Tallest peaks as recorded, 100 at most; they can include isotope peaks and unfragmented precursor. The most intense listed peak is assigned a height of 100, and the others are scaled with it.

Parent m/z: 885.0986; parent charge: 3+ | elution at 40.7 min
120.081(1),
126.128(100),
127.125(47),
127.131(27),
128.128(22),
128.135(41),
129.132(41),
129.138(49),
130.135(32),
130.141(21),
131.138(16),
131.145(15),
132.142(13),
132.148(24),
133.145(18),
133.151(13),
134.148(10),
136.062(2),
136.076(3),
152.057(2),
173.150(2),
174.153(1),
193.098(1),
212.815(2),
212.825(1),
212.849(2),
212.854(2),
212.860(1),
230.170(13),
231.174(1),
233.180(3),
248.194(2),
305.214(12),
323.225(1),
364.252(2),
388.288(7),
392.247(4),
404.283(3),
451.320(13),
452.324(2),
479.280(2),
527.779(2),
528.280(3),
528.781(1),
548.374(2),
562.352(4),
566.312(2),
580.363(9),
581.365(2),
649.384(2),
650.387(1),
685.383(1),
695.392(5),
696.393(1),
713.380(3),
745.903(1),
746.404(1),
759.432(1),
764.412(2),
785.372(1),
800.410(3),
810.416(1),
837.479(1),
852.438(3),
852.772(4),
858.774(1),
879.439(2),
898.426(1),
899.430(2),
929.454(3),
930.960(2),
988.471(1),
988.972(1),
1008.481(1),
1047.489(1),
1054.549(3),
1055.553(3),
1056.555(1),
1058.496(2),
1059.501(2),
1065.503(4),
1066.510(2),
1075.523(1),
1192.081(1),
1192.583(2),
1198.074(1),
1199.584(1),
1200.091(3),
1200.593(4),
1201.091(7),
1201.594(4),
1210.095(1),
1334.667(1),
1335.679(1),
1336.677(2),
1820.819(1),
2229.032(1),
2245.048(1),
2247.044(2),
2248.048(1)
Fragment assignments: y1 451.320 | y2 580.363 | y3 695.392 | y4 810.416 | b1 392.247 | b2 479.280 | b3 566.312 | b4 713.380 | b5 800.410 | b6 929.454 | b7 1058.496 | b8++ 745.903 | y2-H2O 562.352 | y5-H3PO4 879.439 | y6-H3PO4 1008.481 | y7-H3PO4 1065.503 | b12-H3PO4++ 930.960 | b13-H3PO4++ 988.471 | a1 364.252 | a4 685.383 | precursor-H3PO4+++ 852.438 | immonium F 120.081 | intact tag 305.214 | reporter 126.128 | reporter 127.125 | reporter 127.131 | reporter 128.128 | reporter 128.135 | reporter 129.132 | reporter 129.138 | reporter 130.135 | reporter 130.141 | reporter 131.138 | reporter 131.145 | reporter 132.142 | reporter 132.148 | reporter 133.145 | reporter 133.151 | reporter 134.148 | y1 M+1 452.324 | y2 M+1 581.365 | y3 M+1 696.393 | b8++ M+1 746.404 | precursor-H3PO4+++ M+1 852.772 | b13-H3PO4++ M+1 988.972 | b7 M+1 1059.501 | y7-H3PO4 M+1 1066.510
Hits:
- (+304.21)-SSSFSEEK(+304.21)GES(+79.97)DDEK(+304.21) (firm, 99%)
Modified residues: a TMTpro tag on the N-terminus, a TMTpro tag on K8, phosphorylation on S11 and a TMTpro tag on K15
Formula: C90[13C]21H177N20[15N]6O45P
Monoisotopic mass: 2652.2625 Da
Matched intensity: 84%
Backbone bonds with an ion: 12 of 14
Species: Mus musculus
Stretches of unproven order: G9-S11

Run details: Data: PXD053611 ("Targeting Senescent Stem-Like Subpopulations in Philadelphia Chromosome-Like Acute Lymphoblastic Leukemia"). The sample was obtained from Mus musculus. Recorded for this sample: run type: fraction series; material: leukemia cells from xenograft; health: CRLF2-rearranged Ph-like B-cell acute lymphoblastic leukemia; treatment: ruxolitinib in vivo; extract: TiO2 phosphopeptide enrichment; mixed channels: ruxolitinib 0, 3, 7, 28, 56 days in two xenograft models; fraction: 11. Peptides were generated by digestion with trypsin. Acquisition: HCD on Q Exactive HF.